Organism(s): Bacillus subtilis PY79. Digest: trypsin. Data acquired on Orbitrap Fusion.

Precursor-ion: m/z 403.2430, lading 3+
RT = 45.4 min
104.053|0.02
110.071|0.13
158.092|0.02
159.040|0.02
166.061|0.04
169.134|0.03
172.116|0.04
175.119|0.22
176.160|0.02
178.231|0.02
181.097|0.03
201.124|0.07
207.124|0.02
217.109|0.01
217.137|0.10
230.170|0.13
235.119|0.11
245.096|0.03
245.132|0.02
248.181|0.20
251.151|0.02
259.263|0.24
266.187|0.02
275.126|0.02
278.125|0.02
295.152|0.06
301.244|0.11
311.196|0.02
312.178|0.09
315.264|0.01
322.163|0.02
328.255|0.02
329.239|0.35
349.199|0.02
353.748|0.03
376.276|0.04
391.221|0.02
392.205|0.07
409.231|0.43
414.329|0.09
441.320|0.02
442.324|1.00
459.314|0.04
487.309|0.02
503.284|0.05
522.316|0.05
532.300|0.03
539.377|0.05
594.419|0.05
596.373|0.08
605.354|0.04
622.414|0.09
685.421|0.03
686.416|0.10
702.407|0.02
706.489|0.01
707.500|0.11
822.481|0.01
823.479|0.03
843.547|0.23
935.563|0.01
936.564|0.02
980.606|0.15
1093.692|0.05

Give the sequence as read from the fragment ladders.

The 3+ precursor ion, m/z 403.2430, has neutral mass 1206.707 Da.

y-ion series, C-terminus onward, starting at 19.018 (water plus a proton):
y1 175.119: +156.101 = R
y2 312.178: +137.059 = H
y3 409.231: +97.053 = P
y4 522.316: +113.085 = L/I
Subtracting the last y ion from MH+: 685.40 = a gap of unknown composition

In the b series, reading runs from the N-terminus and begins at a proton (1.007):
b1 329.239: +328.232 = V with the terminal +229.16
b2 442.324: +113.085 = L/I
b3 539.377: +97.053 = P
b4 686.416: +147.039 = M(+15.99)

Calculated mass 1206.711 Da; matched peptide [+229.1629]-VIPM[+15.9949]IPHR. The ladders do not distinguish L from I.

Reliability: almost certain, 99%
Interpreted peaks:
442.324 b2
409.231 y3
329.239 b1
175.119 y1
230.170 tag ion
110.071 immonium H
301.244 a1
235.119 PH internal
686.416 b4
622.414 b4-CH4SO
414.329 a2
312.178 y2
392.205 y3-NH3
295.152 y2-NH3
539.377 b3
522.316 y4
605.354 y5-CH4SO
245.096 PM[+15.9949] internal
702.407 y6-CH4SO
158.092 y1-NH3
207.124 PH-CO internal
104.053 immonium M
391.221 y3-H2O